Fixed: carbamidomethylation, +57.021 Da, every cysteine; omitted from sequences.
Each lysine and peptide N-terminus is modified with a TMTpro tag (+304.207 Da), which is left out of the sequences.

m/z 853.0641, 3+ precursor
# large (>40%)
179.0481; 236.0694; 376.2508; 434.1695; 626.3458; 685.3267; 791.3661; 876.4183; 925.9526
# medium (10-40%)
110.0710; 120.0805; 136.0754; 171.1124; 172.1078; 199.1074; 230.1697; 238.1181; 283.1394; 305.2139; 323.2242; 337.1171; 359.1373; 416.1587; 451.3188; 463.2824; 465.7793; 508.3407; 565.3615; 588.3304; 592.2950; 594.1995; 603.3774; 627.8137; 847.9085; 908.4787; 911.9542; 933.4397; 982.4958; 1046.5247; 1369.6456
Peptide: APDAGGCLHADPDLGVLCPTGC
Est. probability: 0.99
Could also be: none
Error: -1.1 ppm; Intensity explained: 72%; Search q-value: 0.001; Protein: Fibrinogen beta chain (FGB, P02675); Position in protein: 89-110; Neutral mass: 2556.170 Da
Labelled peaks:
* 110.0710 = imm H
* 171.1124 = int(LG)
* 179.0481 = y1
* 199.1074 = int(PT)
* 236.0694 = y2
* 305.2139 = intact tag
* 337.1171 = y3
* 359.1373 = int(CPT)
* 376.2508 = b1
* 416.1587 = y4-H2O
* 434.1695 = y4
* 588.3304 = b3
* 592.2950 = b9^2+
* 594.1995 = y5
* 627.8137 = b10^2+
* 685.3267 = b11^2+
* 791.3661 = b13^2+
* 847.9085 = b14^2+
* 876.4183 = b15^2+
* 925.9526 = b16^2+
* 933.4397 = b7
* 982.4958 = b17^2+
* 1046.5247 = b8
* 1369.6456 = b11

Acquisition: The sample under study is from Homo sapiens. Protein digestion was performed with trypsin. Recorded with HCD fragmentation (instrument: Orbitrap Exploris 480).